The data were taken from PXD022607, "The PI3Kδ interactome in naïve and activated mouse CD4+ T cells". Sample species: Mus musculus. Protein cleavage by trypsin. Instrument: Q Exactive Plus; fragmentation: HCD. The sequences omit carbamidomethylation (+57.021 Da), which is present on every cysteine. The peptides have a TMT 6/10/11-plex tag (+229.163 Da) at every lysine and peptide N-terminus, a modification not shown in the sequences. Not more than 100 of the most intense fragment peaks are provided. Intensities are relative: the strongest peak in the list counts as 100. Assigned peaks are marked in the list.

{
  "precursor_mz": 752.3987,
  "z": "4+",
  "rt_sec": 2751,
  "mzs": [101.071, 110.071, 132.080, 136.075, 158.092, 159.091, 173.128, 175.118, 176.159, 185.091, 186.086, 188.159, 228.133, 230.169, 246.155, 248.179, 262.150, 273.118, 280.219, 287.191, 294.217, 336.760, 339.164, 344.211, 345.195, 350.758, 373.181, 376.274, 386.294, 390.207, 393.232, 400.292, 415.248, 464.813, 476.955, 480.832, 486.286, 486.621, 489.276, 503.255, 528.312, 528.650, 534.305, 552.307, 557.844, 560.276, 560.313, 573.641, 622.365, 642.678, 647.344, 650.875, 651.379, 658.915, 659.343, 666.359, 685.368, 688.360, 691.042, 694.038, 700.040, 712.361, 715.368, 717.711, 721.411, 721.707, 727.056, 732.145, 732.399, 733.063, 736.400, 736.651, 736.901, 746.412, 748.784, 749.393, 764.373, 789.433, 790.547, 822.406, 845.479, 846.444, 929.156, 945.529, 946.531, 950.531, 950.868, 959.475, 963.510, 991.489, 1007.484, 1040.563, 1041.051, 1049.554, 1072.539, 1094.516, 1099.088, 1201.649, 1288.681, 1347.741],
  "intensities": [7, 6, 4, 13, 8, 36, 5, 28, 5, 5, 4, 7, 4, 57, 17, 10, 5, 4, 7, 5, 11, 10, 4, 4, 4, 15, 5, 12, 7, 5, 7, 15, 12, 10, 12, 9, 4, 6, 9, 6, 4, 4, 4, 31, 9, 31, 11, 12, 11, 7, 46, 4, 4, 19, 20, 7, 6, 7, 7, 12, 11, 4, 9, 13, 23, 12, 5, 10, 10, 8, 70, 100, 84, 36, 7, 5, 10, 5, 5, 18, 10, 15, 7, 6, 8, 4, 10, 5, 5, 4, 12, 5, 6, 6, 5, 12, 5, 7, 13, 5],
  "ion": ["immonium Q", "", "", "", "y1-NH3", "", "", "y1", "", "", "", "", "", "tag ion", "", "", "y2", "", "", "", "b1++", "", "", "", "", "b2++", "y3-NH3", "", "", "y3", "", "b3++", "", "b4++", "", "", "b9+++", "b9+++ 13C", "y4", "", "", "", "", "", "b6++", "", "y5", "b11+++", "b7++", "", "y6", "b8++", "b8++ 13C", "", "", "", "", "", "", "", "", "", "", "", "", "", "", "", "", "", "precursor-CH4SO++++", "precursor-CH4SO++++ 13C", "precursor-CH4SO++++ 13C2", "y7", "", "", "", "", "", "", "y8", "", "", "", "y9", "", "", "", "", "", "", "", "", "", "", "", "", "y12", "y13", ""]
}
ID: KLVEGEEGRM(ox)DSPSATVVSAVQSR
Confidence in the match: confident, 99%
Runners-up: none found
Modified residues: oxidation on M10
Chemical formula: C120[13C]8H218N34[15N]2O44S
Precursor mass error: -6.7 ppm
Share of listed intensity explained: 48%
Bond coverage: 19 of 23
Measured neutral mass: 3005.566 Da
Residues whose order the peaks leave open: G5-E6, M10-D11, P13-A15